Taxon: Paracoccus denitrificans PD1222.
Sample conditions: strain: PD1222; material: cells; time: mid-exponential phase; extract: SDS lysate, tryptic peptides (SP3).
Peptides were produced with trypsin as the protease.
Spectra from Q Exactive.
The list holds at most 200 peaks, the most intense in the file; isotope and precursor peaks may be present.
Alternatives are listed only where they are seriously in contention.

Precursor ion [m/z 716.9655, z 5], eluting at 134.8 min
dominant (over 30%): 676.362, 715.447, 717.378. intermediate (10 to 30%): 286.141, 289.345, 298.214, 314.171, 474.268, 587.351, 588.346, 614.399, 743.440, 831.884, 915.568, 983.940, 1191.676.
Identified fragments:
y5: 614.399
y8 +SLT: 915.568
y10 +FE: 1191.676
b3 +AIL: 298.214
int(LEA): 314.171
Proposed peptide: AILEAIDELPDHESFHNLDMVFESLTTLRPK, about even, 60% or another sequence or form, about even, 40%